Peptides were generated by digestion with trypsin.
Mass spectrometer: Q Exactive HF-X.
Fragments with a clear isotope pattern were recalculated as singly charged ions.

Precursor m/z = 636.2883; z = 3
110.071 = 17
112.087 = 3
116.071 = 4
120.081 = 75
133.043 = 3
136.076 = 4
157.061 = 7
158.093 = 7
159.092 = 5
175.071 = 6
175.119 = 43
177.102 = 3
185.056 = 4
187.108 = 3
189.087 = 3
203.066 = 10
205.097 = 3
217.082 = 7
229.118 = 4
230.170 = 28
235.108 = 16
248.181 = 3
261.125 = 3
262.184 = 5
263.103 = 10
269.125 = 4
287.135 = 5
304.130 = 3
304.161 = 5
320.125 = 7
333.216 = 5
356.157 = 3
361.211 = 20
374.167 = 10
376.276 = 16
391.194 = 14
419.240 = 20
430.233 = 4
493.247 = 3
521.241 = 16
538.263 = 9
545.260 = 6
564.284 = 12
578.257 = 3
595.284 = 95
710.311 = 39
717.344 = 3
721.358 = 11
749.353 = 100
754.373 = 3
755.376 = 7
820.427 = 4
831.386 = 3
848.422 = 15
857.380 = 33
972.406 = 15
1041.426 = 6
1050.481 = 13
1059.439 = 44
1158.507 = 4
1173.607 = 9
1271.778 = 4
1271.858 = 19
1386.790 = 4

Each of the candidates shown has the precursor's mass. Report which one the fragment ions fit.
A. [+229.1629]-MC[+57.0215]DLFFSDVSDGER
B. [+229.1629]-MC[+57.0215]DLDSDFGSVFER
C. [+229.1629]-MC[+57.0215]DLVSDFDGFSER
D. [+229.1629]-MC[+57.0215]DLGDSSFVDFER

Answer: C, [+229.1629]-MC[+57.0215]DLVSDFDGFSER. b and y ion matches: 6 for A, 6 for B, 15 for C and 6 for D.

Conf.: firm
Explained peaks:
| m/z | ion |
|---|---|
| 112.087 | immonium R-NH3 |
| 120.081 | immonium F |
| 133.043 | immonium C(cam) |
| 158.093 | y1-NH3 |
| 175.071 | int SD-CO |
| 175.119 | y1 |
| 177.102 | int GF-CO |
| 185.056 | int SD-H2O |
| 187.108 | int VS |
| 189.087 | int SE-CO |
| 203.066 | int SD |
| 205.097 | int GF |
| 217.082 | int SE |
| 229.118 | int DL |
| 230.170 | tag ion |
| 235.108 | int FS |
| 261.125 | y4-NH3++ |
| 263.103 | int DF |
| 287.135 | y2-NH3 |
| 304.161 | y2 |
| 320.125 | int FDG |
| 333.216 | a1 |
| 361.211 | b1 |
| 374.167 | y3-NH3 |
| 391.194 | y3 |
| 493.247 | a2 |
| 521.241 | b2 |
| 538.263 | y4 |
| 578.257 | y5-NH3 |
| 595.284 | y5 |
| 710.311 | y6 |
| 721.358 | a4 |
| 749.353 | b4 |
| 820.427 | a5 |
| 848.422 | b5 |
| 857.380 | y7 |
| 972.406 | y8 |
| 1041.426 | y9-H2O |
| 1050.481 | b7 |
| 1059.439 | y9 |
| 1158.507 | y10 |